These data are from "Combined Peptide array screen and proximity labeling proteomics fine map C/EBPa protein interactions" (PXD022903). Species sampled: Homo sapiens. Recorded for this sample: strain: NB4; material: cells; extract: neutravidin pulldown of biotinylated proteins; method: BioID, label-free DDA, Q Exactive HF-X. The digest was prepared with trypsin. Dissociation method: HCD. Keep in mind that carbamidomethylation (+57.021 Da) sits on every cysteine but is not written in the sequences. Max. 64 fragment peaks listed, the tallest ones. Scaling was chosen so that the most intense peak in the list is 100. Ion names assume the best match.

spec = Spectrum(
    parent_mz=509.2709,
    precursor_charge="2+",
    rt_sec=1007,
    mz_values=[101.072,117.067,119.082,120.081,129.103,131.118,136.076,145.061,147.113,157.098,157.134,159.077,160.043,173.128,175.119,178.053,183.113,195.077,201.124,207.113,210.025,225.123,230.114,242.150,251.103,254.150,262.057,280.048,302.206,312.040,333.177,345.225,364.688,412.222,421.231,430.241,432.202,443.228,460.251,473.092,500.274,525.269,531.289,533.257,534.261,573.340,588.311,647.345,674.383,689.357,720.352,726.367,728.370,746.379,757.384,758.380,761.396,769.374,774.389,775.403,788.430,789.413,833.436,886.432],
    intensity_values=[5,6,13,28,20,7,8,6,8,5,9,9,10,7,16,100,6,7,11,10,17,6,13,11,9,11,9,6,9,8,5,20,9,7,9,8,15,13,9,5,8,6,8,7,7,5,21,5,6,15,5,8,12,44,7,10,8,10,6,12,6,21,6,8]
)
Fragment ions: 588.311 -> y6 | 175.119 -> y1 | 689.357 -> y7 | 230.114 -> int(GTA) | 254.150 -> b3-H2O | 421.231 -> y9-H2O^2+ | 159.077 -> b2 | 364.688 -> y8-H2O^2+ | 430.241 -> y4 | 531.289 -> y5 | 412.222 -> b5-H2O
Sequence: ASLGTGTASPR (near certain)
Modifications: none
Molecular formula: C41H72N14O16
Calculated mass: 1016.5251 Da
Precursor error: +2.1 ppm
Cleavages seen: 6 of 10
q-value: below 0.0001
Protein match: Bridging integrator 2 (BIN2, Q9UBW5)
Protein's organism: Homo sapiens
Order taken from the database: A1-S2, L3-G4, A8-P10